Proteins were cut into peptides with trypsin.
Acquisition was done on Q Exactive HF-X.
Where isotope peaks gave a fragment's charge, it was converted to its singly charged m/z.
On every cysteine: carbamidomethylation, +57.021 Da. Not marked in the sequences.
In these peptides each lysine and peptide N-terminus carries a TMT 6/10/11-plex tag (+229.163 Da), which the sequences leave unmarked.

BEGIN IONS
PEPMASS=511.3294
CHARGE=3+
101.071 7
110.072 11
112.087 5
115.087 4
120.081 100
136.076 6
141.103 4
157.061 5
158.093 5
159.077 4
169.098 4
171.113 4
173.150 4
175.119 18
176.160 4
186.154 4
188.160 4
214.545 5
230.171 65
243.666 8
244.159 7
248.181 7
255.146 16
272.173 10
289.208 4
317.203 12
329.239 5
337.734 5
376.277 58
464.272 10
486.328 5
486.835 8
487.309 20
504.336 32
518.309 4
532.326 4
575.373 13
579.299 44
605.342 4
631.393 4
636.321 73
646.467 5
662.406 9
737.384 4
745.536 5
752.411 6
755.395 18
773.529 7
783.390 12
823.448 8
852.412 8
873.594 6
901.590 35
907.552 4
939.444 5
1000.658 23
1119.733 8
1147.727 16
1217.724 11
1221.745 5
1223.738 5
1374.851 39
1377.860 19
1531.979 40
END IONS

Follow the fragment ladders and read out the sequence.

The uncharged mass of the precursor at m/z 511.3294 (3+) is 1530.966 Da.

Stepping through the y ions from the C-terminus, beginning from water plus a proton (19.018):
y1 175.119: +156.101 = R
y2 272.173: +97.054 = P
y4 532.326: +260.153 = a gap that fits F + L/I (order open)
y5 631.393: +99.067 = V
Beyond the last y ion, up to the whole peptide (MH+): 900.58 = residues not identified by this step

Stepping through the b ions from the N-terminus, beginning from a proton (1.007):
b1 317.203: +316.196 = S with the terminal +229.16
b3 773.529: +456.326 = a gap that fits K(+229.16) + V (order open)
b4 901.590: +128.061 = Q
b5 1000.658: +99.068 = V
b6 1147.727: +147.069 = F
From the last b ion to the whole peptide (MH+, less water): 366.24 = residues not identified by this step

Between the cleavages of b 1147.727 and y 272.173, by the precursor mass: 113.08 = L/I

Result: S<gap 456.326>QVFLPR, incomplete where a mass is shown. Each L may be isoleucine.

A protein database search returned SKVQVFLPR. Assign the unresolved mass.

The gap of 456.326 is K[TMT6plex]V, calculated 456.326.
Peptide mass: 1530.965 Da (calculated).

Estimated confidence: secure
Assignments: 120.081 Imm-F | 230.171 tag ion | 1531.979 prec | 901.590 b4 | 1000.658 b5 | 175.119 y1 | 1147.727 b6 | 255.146 y2-NH3 | 317.203 b1 | 272.173 y2 | 1119.733 a6 | 773.529 b3 | 101.071 Imm-Q | 873.594 a4 | 158.093 y1-NH3 | 646.467 a2 | 337.734 b2²⁺ | 745.536 a3 | 112.087 Imm-R-NH3 | 289.208 a1 | 532.326 y4 | 631.393 y5